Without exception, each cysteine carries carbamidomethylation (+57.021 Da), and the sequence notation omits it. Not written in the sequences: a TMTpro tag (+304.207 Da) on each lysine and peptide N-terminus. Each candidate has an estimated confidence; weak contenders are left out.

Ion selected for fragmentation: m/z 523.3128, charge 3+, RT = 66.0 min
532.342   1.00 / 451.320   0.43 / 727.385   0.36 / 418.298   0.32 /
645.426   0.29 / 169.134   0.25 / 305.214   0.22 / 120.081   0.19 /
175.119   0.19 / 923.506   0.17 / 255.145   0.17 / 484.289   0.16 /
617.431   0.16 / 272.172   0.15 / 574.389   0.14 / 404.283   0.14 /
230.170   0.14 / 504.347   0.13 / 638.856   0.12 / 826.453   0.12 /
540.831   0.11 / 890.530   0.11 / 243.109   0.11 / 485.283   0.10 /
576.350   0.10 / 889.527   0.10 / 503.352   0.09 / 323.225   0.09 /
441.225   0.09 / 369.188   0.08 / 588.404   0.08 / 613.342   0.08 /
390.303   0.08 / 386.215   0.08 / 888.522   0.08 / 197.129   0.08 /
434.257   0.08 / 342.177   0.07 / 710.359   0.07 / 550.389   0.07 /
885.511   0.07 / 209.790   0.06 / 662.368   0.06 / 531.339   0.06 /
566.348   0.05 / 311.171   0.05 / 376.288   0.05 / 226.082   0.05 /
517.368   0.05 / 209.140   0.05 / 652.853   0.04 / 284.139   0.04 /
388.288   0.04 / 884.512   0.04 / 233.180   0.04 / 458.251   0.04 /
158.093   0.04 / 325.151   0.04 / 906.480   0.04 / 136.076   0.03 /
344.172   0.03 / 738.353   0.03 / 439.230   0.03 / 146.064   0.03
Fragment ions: y1 at 175.119; y2 at 272.172; y3 at 386.215; y4 at 485.283; y5 at 613.342; y6 at 727.385; y7 at 826.453; y8 at 923.506; b1 at 418.298; b2 at 532.342; b3 at 645.426; y1-NH3 at 158.093; y2-NH3 at 255.145; y3-NH3 at 369.188; y6-NH3 at 710.359; y8-NH3 at 906.480; a1 at 390.303; a2 at 504.347; a3 at 617.431; internal PV-CO at 169.134; internal PV at 197.129; internal NQ at 243.109; internal PVN at 311.171; internal VNQ at 342.177; internal PVNQ at 439.230; tag ion at 305.214
Proposed peptides: {"LNIPVNQVNPR": "99%"}
Modified residues: only the fixed ones; Formula: C63[13C]7H119N19[15N]2O19; Share of listed intensity explained: 58%; Cleavages seen: 10 of 10; Taxon: Rattus norvegicus; Neutral mass: 1566.917 Da; Residues whose order the peaks leave open: none

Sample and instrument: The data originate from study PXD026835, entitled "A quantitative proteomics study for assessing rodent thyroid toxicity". The sample originates from Rattus norvegicus. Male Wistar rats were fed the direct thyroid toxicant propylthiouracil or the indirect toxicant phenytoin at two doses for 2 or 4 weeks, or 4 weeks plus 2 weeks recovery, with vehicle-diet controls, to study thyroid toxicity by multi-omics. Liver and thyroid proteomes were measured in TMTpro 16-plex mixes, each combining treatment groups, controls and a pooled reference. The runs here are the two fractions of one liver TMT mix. Conditions of this sample: strain: Wistar (RjHan:WI), male; material: liver; fraction: 1. Digest: trypsin. Fragmentation: HCD; instrument: Q Exactive HF.